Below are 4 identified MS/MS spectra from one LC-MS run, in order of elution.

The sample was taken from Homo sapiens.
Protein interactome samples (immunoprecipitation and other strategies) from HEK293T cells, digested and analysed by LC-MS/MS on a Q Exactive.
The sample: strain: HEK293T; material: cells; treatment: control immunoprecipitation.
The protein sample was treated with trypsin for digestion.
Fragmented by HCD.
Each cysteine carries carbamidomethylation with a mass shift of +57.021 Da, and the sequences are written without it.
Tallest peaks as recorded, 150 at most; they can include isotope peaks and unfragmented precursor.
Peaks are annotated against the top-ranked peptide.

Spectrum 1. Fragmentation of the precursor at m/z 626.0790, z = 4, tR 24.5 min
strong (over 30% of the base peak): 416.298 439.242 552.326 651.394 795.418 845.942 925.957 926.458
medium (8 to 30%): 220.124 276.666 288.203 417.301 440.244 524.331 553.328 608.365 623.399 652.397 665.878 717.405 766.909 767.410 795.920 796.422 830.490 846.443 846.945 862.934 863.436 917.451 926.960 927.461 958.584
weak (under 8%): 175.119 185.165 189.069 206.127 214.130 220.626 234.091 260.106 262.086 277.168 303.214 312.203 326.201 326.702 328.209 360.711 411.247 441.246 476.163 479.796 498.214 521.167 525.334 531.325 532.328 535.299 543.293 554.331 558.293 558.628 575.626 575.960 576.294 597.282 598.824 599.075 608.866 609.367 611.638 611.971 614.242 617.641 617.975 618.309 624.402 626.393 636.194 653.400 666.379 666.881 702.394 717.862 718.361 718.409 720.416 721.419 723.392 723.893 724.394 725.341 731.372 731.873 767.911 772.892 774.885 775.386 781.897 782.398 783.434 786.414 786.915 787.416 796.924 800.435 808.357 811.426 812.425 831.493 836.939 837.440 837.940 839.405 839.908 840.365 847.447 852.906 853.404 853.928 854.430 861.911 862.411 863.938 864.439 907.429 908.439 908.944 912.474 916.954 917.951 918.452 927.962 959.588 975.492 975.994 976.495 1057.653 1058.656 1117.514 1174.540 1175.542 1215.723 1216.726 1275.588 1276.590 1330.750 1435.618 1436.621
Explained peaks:
b5 552.326
b4 439.242
b6 651.394
y3 416.298
y16++ 925.957
y16++ isotope 926.458
y14++ 795.418
y15++ 845.942
y15++ isotope 846.443
y14++ isotope 795.920
b5 isotope 553.328
a5 524.331
y16++ 2nd isotope 926.960
b6 isotope 652.397
a6 623.399
y15++ 2nd isotope 846.945
y6 830.490
y5 717.405
b4 isotope 440.244
y14++ 2nd isotope 796.422
y13++ 766.909
y16-NH3++ 917.451
b5++ 276.666
y10++ 608.365
y3 isotope 417.301
y7 958.584
y11++ 665.878
y13++ isotope 767.410
b4++ 220.124
y16++ 3rd isotope 927.461
b7 811.426
y16-NH3++ isotope 917.951
y4 531.325
y12++ 723.392
y16-H2O++ 916.954
b6++ 326.201
a5 isotope 525.334
y10++ isotope 608.866
y11++ isotope 666.379
y6 isotope 831.493
y12++ isotope 723.893
y15-H2O++ 836.939
y7 isotope 959.588
a6 isotope 624.402
y15-H2O++ isotope 837.440
y10 1215.723
b5 2nd isotope 554.331
y15++ 3rd isotope 847.447
y16+++ isotope 617.975
y16+++ 617.641
y5 isotope 718.409
y17++ 975.492
y14-H2O++ 786.414
int. CT-CO 234.091
int. CT 262.086
y13++ 2nd isotope 767.911
y17++ isotope 975.994
a4 411.247
y14-H2O++ isotope 786.915
y14++ 3rd isotope 796.924
y16-NH3++ 2nd isotope 918.452
b5++ isotope 277.168
y8 1057.653
y10 isotope 1216.726
b5-NH3 535.299
b7 isotope 812.425
y2 303.214
b6 2nd isotope 653.400
y15-H2O++ 2nd isotope 837.940
y12++ 2nd isotope 724.394
y11++ 2nd isotope 666.881
y17++ 2nd isotope 976.495
b2 214.130
y10++ 2nd isotope 609.367
a7 783.434
y8 isotope 1058.656
b6++ isotope 326.702
y16+++ 2nd isotope 618.309
y4 isotope 532.328
int. VC 260.106
y7++ 479.796
b8 912.474
y11 1330.750
y14-H2O++ 2nd isotope 787.416
b4 2nd isotope 441.246
b4++ isotope 220.626
int. KLWD 543.293
Proposed sequence: RGPQLVCTGSDDGTVKLWDIRK, 99%
Mods: only the fixed ones; Molecular formula: C107H177N33O34S; Monoisotopic mass: 2500.2856 Da; Precursor error: +0.5 ppm; Bonds covered: 17 of 21; Residues whose order the peaks leave open: R1-G2, P3-Q4, G13-T14, R21-K22
Likely interfering peptide: EAENPREVLDQVCYR (3+, m/z 626.63): y1 175.119, y3 498.214, y4 597.282, y5 725.341, y6 840.365

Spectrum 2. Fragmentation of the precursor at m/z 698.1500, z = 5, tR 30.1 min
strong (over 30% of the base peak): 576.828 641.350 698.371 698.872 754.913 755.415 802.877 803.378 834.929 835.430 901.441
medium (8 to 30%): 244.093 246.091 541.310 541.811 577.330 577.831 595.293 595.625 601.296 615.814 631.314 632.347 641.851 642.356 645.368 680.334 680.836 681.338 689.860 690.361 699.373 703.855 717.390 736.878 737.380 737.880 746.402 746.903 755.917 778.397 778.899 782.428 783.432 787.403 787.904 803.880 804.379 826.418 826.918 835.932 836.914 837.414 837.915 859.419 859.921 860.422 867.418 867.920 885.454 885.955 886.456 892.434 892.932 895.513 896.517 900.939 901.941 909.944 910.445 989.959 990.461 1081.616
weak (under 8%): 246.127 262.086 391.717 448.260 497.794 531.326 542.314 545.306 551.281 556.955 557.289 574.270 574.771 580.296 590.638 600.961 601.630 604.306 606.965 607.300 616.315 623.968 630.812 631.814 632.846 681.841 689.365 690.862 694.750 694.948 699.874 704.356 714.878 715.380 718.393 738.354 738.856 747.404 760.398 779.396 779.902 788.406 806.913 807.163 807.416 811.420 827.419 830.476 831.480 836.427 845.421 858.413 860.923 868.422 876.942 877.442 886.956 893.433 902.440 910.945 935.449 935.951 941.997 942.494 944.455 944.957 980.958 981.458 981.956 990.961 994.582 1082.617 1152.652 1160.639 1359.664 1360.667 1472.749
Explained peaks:
y10++ 576.828
y13++ 754.913
b14++ 802.877
y14++ 834.929
y11++ 641.350
y14++ isotope 835.430
b16-H2O++ isotope 901.441
y13++ isotope 755.415
b14++ isotope 803.378
y6 782.428
y10++ isotope 577.330
y9++ 541.310
b16-H2O++ 900.939
b2 246.091
b15++ 859.419
y11++ isotope 641.851
y15++ 885.454
y7 895.513
y15++ isotope 885.955
b15++ isotope 859.921
b14++ 2nd isotope 803.880
b16-H2O++ 2nd isotope 901.941
y14++ 2nd isotope 835.932
y12-NH3++ 689.860
y5 645.368
y14-NH3++ 826.418
y13++ 2nd isotope 755.917
y9++ isotope 541.811
y14-NH3++ isotope 826.918
y12-NH3++ isotope 690.361
y13-NH3++ 746.402
b16++ 909.944
b17++ 989.959
y11-H2O++ 632.347
b17++ isotope 990.461
y9 1081.616
b16++ isotope 910.445
b15++ 2nd isotope 860.422
y6 isotope 783.432
y15++ 2nd isotope 886.456
y13-NH3++ isotope 746.903
y7 isotope 896.517
y10++ 2nd isotope 577.831
b14++ 3rd isotope 804.379
int. NE 244.093
y11++ 2nd isotope 642.356
y7++ 448.260
y15-NH3++ 876.942
y14++ 3rd isotope 836.427
y6++ 391.717
b16-H2O++ 3rd isotope 902.440
y14+++ 556.955
b17++ 2nd isotope 990.961
y11-H2O++ isotope 632.846
b17-H2O++ isotope 981.458
y14-NH3++ 2nd isotope 827.419
b17-H2O++ 980.958
y10 1152.652
b13++ 738.354
y15-NH3++ isotope 877.442
y8 994.582
b16++ 2nd isotope 910.945
y14+++ isotope 557.289
y9 isotope 1082.617
b16+++ isotope 607.300
b13++ isotope 738.856
parent-NH3^5 694.750
y8++ 497.794
y16++ isotope 942.494
b16+++ 606.965
y12-NH3++ 2nd isotope 690.862
b15++ 3rd isotope 860.923
y12-H2O++ 689.365
parent-NH3^5 isotope 694.948
y15++ 3rd isotope 886.956
b17-H2O++ 2nd isotope 981.956
y15+++ 590.638
int. TC 262.086
y16++ 941.997
y9++ 2nd isotope 542.314
y4 531.326
y13-NH3++ 2nd isotope 747.404
Proposed sequence: MNPPKFSKVEDMAELTCLNEASVLHNLKDR, 99%
Mods: only the fixed ones; Molecular formula: C149H244N42O48S3; Monoisotopic mass: 3485.7105 Da; Precursor error: +0.9 ppm; Bonds covered: 14 of 29; Residues whose order the peaks leave open: M1-N2, P3-A13, L18-N19, L27-R30

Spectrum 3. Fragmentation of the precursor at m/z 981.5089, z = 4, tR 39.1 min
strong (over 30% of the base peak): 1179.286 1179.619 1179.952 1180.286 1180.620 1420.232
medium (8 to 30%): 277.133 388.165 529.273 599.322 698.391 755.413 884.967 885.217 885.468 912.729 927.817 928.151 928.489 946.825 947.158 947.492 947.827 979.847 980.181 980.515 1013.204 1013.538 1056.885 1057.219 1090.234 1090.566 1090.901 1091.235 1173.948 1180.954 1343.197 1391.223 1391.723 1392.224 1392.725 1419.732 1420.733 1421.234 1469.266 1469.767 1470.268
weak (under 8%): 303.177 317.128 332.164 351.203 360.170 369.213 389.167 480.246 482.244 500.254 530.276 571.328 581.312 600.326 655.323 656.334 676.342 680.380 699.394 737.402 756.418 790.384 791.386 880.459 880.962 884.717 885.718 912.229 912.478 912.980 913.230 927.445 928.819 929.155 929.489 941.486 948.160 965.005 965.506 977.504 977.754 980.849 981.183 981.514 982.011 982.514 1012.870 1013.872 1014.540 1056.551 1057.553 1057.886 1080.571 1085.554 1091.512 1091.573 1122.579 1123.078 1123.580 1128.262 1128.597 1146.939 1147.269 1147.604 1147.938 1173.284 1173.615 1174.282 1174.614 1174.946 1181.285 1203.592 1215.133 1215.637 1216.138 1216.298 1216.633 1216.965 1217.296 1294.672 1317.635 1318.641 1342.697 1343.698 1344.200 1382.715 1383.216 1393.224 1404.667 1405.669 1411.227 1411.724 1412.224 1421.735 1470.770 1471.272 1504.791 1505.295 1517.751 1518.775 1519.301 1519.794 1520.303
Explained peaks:
y33+++ isotope 1179.619
y33+++ 2nd isotope 1179.952
y33+++ 3rd isotope 1180.286
y33+++ 1179.286
y26++ isotope 1420.232
y26++ 2nd isotope 1420.733
y25++ isotope 1391.723
y26++ 1419.732
y26+++ isotope 947.158
y25++ 2nd isotope 1392.224
b4 388.165
y25++ 1391.223
y26+++ 2nd isotope 947.492
y25+++ isotope 928.151
y27++ isotope 1469.767
y27+++ isotope 980.181
y26+++ 946.825
y30+++ 2nd isotope 1090.901
y26++ 3rd isotope 1421.234
y27++ 2nd isotope 1470.268
int. PGLTMV 599.322
y30+++ isotope 1090.566
y27+++ 2nd isotope 980.515
y25+++ 2nd isotope 928.489
y30+++ 3rd isotope 1091.235
y27++ 1469.266
y25+++ 927.817
y25++ 3rd isotope 1392.725
y29+++ isotope 1056.885
y26+++ 3rd isotope 947.827
y27+++ 979.847
y28+++ isotope 1013.204
y29+++ 2nd isotope 1057.219
y4 529.273
y30+++ 1090.234
y28+++ 2nd isotope 1013.538
y24++ isotope 1343.197
y27++ 3rd isotope 1470.770
y7 927.445
y11 1404.667
y27+++ 3rd isotope 980.849
y6 790.384
y29+++ 1056.551
int. PGLTM 500.254
a11 1057.553
y32+++ 2nd isotope 1147.604
y25+++ 3rd isotope 928.819
y2 303.177
y32+++ isotope 1147.269
y21++ 3rd isotope 1216.633
y28+++ 1012.870
int. GMQ 317.128
y11 isotope 1405.669
y24++ 1342.697
y24++ 2nd isotope 1343.698
b7 655.323
y12 1517.751
int. VGPP 351.203
y28+++ 3rd isotope 1013.872
y5 676.342
a4 360.170
y32+++ 3rd isotope 1147.938
int. PGLTMV isotope 600.326
int. PGLT 369.213
y21++ isotope 1215.637
y19++ 1122.579
y19++ isotope 1123.078
y26-NH3++ isotope 1411.724
y10 1317.635
b4 isotope 389.167
y32+++ 1146.939
y24++ 3rd isotope 1344.200
y6 isotope 791.386
y21++ 1215.133
y26-NH3++ 1411.227
y19++ 2nd isotope 1123.580
b11 1085.554
int. TMV 332.164
y25-NH3++ 1382.715
y21++ 2nd isotope 1216.138
y25-NH3++ isotope 1383.216
y26-NH3++ 2nd isotope 1412.224
y9 1203.592
y4 isotope 530.276
y16++ isotope 965.506
y16++ 965.005
y10 isotope 1318.641
Proposed sequence: AGMQPGLTMVVGPPGTGKTDVAVQIISNIYHNFPEQR, 99%
Mods: none; Molecular formula: C173H276N48O52S2; Monoisotopic mass: 3921.9870 Da; Precursor error: +5.0 ppm; Bonds covered: 21 of 36; Residues whose order the peaks leave open: A1-Q4, G6-L7, P14-T16, G17-K18, T19-V21, A22-I25, I29-Y30, P34-E35, Q36-R37

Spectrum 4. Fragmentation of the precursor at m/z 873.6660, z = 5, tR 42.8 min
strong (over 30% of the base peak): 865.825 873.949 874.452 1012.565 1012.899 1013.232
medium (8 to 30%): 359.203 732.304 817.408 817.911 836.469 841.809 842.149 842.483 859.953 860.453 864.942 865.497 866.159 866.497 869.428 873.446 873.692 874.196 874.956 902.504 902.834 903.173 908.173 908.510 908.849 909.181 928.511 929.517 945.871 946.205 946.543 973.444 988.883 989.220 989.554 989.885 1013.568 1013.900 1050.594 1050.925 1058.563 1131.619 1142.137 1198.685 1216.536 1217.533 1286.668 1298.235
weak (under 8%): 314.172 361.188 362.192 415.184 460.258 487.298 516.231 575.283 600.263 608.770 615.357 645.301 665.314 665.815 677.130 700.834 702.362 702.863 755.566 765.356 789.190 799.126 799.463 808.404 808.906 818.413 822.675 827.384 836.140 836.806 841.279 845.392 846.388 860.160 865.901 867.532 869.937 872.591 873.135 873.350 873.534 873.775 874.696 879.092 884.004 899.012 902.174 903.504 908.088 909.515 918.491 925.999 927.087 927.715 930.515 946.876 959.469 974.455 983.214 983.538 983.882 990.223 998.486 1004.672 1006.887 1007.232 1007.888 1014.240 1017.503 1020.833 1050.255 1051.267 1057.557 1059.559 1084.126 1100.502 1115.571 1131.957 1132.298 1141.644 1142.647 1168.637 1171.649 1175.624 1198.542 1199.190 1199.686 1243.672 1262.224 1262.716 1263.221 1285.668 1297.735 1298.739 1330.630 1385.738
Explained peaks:
y27+++ isotope 1012.899
y27+++ 2nd isotope 1013.232
y27+++ 1012.565
y23+++ isotope 865.825
y24+++ isotope 908.510
y27+++ 3rd isotope 1013.568
y26+++ isotope 989.220
b11 1216.536
y23+++ 865.497
y26+++ 2nd isotope 989.554
y26+++ 988.883
y28+++ isotope 1050.594
y23+++ 2nd isotope 866.159
y25+++ 945.871
y25+++ 2nd isotope 946.543
y24+++ 908.173
y25+++ isotope 946.205
y24+++ 2nd isotope 908.849
y28+++ 2nd isotope 1050.925
y22+++ 2nd isotope 842.483
y23+++ 3rd isotope 866.497
y22+++ isotope 842.149
b7 732.304
b9 973.444
y26+++ 3rd isotope 989.885
b11 isotope 1217.533
y23++ isotope 1298.235
y20++ isotope 1142.137
y22+++ 841.809
y24+++ 3rd isotope 909.181
y28+++ 1050.255
y22++ 2nd isotope 1263.221
y20++ 1141.644
y23++ 2nd isotope 1298.739
y22++ isotope 1262.716
y25+++ 3rd isotope 946.876
y20++ 2nd isotope 1142.647
y23++ 1297.735
y6 615.357
b4 415.184
y22++ 1262.224
b9 isotope 974.455
y28+++ 3rd isotope 1051.267
y19++ 1084.126
b8 845.392
y21+++ isotope 799.463
y16++ 899.012
y5 487.298
b11-H2O 1198.542
y10 1115.571
y21+++ 799.126
b8-H2O 827.384
int. IAE 314.172
y11 1243.672
b5 516.231
Proposed sequence: LDGETTDLQDQIAELQAQIDELKLQLAKKEEELQGALAR, 99%
Mods: none; Molecular formula: C187H315N51O68; Monoisotopic mass: 4363.2759 Da; Precursor error: +4.1 ppm; Bonds covered: 20 of 38; Residues whose order the peaks leave open: L1-E4, T6-D7, D10-Q11, E21-K23, L24-K28, E30-L33, G35-R39